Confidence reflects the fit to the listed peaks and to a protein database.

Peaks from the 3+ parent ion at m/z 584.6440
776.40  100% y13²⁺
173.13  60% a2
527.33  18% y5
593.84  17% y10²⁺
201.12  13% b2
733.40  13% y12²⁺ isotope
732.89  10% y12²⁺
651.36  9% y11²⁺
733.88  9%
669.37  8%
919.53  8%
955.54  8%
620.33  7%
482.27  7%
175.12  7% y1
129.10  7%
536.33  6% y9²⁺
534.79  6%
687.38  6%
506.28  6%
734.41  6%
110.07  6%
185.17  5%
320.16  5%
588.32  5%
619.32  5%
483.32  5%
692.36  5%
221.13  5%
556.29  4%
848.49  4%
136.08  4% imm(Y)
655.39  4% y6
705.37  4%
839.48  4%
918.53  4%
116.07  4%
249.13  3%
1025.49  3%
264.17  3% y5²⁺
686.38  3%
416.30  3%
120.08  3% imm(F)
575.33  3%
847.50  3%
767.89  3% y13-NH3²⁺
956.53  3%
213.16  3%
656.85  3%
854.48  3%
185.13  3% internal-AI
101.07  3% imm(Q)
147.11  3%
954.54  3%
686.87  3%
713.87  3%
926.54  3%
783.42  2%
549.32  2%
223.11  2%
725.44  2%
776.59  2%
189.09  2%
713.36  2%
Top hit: SISYDDRFIQPAAIR
Match confidence: high
Mods: none | Formula: C78H122N22O24 | Calculated monoisotopic mass: 1750.9002 Da | Precursor error: +5.7 ppm | Intensity explained: 58% | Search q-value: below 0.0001 | Source protein: ATPase involved in chromosome partitioning (DEACI_0310, A0A8S0W5B9) | Location: 784-798

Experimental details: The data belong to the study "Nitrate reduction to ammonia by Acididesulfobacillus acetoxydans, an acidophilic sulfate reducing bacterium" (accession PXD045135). The sample was obtained from Acididesulfobacillus acetoxydans. The digest was prepared with trypsin. Measured on Orbitrap Exploris 480 (HCD).